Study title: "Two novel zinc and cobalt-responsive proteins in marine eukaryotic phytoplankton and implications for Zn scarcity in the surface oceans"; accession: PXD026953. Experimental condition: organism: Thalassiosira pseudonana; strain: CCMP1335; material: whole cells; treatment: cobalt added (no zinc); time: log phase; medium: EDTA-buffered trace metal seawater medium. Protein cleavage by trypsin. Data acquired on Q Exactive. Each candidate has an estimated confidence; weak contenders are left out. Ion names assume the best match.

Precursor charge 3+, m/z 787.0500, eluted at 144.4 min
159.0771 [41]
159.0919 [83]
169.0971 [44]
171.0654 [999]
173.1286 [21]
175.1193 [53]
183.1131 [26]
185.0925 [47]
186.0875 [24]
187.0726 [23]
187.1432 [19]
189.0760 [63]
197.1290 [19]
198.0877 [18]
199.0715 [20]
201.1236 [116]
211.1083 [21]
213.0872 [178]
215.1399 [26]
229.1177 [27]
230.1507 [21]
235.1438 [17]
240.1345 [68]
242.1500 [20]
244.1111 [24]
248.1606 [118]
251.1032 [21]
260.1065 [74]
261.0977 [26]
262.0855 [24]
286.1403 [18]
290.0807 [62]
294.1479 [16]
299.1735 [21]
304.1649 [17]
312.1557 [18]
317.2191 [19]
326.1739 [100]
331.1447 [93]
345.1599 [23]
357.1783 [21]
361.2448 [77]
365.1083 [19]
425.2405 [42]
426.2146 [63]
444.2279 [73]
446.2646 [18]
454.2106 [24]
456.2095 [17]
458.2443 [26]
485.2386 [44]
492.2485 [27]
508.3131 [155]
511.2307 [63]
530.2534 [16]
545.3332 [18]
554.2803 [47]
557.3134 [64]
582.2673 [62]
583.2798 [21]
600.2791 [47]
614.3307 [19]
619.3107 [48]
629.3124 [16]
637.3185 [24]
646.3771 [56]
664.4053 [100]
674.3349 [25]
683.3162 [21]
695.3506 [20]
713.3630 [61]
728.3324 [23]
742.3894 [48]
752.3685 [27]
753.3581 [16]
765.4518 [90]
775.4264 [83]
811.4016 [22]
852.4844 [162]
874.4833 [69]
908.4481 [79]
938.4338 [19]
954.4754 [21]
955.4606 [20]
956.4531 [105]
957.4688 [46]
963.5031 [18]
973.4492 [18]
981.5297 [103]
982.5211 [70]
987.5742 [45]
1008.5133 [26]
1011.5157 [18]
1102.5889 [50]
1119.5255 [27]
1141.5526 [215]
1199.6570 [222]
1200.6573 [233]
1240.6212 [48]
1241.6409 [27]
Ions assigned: immonium W 159.09, a(2) 201.12, b(2)-H2O 211.11, b(2) 229.12, y(2)-H2O 230.15, GAL internal 242.15, y(2) 248.16, b(3) 286.14, GALG internal 299.17, GVF internal 304.16, LGAD internal 357.18, y(3) 361.24, b(4)-H2O 454.21, y(4) 508.31, b(5)-H2O 511.23, b(6)-H2O 582.27, b(6) 600.28, y(6) 664.41, b(7)-H2O 695.35, b(7) 713.36, b(8)-H2O 752.37, y(7) 765.45, y(8) 852.48, b(10)-H2O 938.43, b(10) 956.45, y(9) 981.53, y(10) 1141.55, y(11) 1240.62
Shortlist:
1. EVGWGALGADYVC[+57.0215]ESTGVFLTK (confidence 0.99)
Modified residues: carbamidomethylation on C13 | Chemical formula: C106H159N25O34S | Theoretical neutral mass: 2358.1202 Da
Another precursor seems to contribute: VC[+57.0215]AILGQGGTSIPDIVETVEAVK [z=3] - b(2) 260.11, y(3) 317.22, b(3) 331.14, b(4) 444.23, y(4) 446.26, y(5) 545.33, b(5) 557.31, b(6) 614.33, y(6) 646.38, b(7) 742.39, y(7) 775.43, y(9) 987.57, y(11) 1199.66